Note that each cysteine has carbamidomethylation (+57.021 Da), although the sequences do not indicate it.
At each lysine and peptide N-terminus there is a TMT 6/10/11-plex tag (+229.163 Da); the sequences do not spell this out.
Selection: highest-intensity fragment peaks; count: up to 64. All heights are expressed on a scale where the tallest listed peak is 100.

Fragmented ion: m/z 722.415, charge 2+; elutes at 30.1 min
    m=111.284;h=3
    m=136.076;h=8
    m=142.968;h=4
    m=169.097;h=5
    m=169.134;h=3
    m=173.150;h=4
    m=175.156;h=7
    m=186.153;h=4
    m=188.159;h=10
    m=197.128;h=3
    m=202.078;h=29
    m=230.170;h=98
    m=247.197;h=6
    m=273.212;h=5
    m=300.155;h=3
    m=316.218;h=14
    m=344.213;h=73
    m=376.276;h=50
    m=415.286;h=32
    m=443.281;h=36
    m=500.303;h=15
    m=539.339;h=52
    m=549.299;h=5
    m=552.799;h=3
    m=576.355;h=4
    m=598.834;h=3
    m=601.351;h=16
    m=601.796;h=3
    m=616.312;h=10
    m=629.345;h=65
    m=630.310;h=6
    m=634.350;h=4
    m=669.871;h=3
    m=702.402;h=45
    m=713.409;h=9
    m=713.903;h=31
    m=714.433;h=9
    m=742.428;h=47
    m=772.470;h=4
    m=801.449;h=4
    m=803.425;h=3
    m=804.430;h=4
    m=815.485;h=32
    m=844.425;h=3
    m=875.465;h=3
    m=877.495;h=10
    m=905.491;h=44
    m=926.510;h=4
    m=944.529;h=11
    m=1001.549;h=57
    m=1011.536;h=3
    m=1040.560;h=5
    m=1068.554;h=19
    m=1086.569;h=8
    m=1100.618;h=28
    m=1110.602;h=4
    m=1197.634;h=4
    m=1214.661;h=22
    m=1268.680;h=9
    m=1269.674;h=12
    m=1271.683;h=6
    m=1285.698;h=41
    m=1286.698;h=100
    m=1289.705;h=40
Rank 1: NVGELYYK (0.99)
Formula: C62[13C]8H108N12[15N]2O18 | Calculated monoisotopic mass: 1442.8175 Da | Intensity explained: 67% | Bond coverage: 7 of 7 | Measured neutral mass: 1442.815 Da
Explained peaks:
ion	m/z
y1	376.276
y2	539.339
y3	702.402
y4	815.485
y5	944.529
y6	1001.549
y7	1100.618
b1	344.213
b2	443.281
b3	500.303
b4	629.345
b5	742.428
b6	905.491
b7	1068.554
y5-H2O	926.510
a1	316.218
a2	415.286
a4	601.351
a5	714.433
a6	877.495
a7	1040.560
prec-H2O(2+)	713.409
prec-NH3(2+)	713.903
int. GEL	300.155
imm. Y	136.076
whole tag	230.170

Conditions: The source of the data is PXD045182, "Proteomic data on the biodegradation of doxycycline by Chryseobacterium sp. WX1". The sample under study is from Chryseobacterium sp. P567. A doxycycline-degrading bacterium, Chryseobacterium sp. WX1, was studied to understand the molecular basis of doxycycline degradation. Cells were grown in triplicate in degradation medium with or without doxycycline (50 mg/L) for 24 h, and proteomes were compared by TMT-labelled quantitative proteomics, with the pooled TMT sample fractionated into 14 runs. Conditions of this sample: strain: WX1; material: cells; time: 24 h; medium: doxycycline degradation medium. For digestion, trypsin was used. Mass spectrometer: Orbitrap Exploris 480. Fragmentation method: HCD.